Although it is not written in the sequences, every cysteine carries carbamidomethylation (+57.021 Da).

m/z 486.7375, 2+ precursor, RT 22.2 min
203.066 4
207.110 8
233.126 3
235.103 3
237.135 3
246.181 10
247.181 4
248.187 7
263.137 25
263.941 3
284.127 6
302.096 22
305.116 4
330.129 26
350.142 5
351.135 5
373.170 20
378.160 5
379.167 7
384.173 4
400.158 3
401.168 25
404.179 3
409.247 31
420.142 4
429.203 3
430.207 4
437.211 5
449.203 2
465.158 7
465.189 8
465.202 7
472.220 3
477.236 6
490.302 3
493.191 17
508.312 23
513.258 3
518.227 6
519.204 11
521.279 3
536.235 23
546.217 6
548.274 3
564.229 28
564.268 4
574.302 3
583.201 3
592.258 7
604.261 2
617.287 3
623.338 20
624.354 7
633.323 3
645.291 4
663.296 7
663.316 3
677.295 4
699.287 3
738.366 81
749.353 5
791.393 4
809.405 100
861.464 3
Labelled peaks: 246.181 -> y2+ +VK, 409.247 -> y3+ +Y, 508.312 -> y4+ +V, 623.338 -> y5+ +D, 738.366 -> y6+ +D, 809.405 -> y7+ +A, 465.158 -> b4+, 564.229 -> b5+ +V, 490.302 -> y4-H2O+, 791.393 -> y7-H2O+, 546.217 -> b5-H2O+, 207.110 -> a2+, 536.235 -> a5+, 263.137 -> internal VY, 302.096 -> internal ADD, 330.129 -> internal DDV, 401.168 -> internal ADDV, 477.236 -> internal DVYV, 493.191 -> internal DDVY
Proposed sequence: YADDVYVK
Estimated confidence: confident, 99%
Modified residues: none | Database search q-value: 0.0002 | Source protein: Alanine dehydrogenase (CCNA_03689, A0A0H3CC84) | Species: Caulobacter vibrioides | Neutral mass: 971.460 Da

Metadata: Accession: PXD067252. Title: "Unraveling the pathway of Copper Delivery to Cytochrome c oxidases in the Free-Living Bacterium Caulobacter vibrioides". The origin of the sample is Caulobacter vibrioides NA1000. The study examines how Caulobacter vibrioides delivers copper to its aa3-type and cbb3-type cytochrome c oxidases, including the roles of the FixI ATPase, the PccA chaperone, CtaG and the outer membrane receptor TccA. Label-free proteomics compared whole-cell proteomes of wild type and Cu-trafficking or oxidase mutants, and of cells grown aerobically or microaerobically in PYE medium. Recorded for this sample: strain: NA1000; material: whole cells. The peptides come from proteins digested with trypsin. MS/MS acquired on timsTOF Pro.